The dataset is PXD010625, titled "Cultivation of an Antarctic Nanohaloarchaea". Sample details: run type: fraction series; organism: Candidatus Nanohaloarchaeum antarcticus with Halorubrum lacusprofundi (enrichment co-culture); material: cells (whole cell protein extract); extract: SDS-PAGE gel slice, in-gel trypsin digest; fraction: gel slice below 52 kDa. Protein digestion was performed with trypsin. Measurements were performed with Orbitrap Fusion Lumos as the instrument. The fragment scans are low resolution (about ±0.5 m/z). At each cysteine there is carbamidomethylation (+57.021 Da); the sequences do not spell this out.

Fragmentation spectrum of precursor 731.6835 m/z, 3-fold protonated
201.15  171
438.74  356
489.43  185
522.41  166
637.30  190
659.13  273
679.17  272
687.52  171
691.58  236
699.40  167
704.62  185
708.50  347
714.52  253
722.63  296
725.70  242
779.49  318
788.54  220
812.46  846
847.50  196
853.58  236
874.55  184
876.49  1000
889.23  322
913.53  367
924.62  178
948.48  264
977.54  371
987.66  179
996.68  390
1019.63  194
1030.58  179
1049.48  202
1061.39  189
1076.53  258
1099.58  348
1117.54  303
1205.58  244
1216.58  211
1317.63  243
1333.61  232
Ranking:
1. VKLDEDDSQSVTPAADVTM(ox)R (prob. 90%)
Modified residues: oxidation on M19
Formula: C89H149N25O37S
Explained intensity: 41%
Cleavages seen: 7 of 19
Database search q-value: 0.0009
Measured neutral mass: 2192.029 Da
Peak labels:
876.49  y8
977.54  y9
438.74  y8(2+)
1099.58  b10-18
779.49  y7
1117.54  b10
1076.53  y10
1317.63  b12
725.70  parent-18(3+)
1216.58  b11
637.30  y5
489.43  y9(2+)
874.55  a8
1030.58  b9
522.41  y4